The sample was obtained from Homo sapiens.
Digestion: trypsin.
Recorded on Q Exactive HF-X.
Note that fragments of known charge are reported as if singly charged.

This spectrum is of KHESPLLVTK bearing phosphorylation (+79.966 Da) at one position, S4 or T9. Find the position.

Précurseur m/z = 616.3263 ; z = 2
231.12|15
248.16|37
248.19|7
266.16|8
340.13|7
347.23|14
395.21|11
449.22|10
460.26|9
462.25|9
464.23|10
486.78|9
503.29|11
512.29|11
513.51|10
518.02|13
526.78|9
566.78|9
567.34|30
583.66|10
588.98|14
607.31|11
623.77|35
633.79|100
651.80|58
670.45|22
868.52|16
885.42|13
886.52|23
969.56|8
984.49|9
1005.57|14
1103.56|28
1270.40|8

So it is S4: KHES(+79.97)PLLVTK. Modification at S4 explains y(2) at 248.16, y(3) at 347.23 and y(6) at 670.45; modification at T9 does not.

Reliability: 99%
Annotated peaks:
- y(2), 248.16
- b(2), 266.16
- y(3), 347.23
- b(3), 395.21
- b(4)-H3PO4, 464.23
- y(9)-H3PO4²⁺, 503.29
- precursor-H3PO4²⁺, 567.34
- y(6), 670.45
- y(8)-H3PO4, 868.52
- b(7), 885.42
- b(8)-H3PO4, 886.52
- b(8), 984.49
- y(9)-H3PO4, 1005.57
- y(9), 1103.56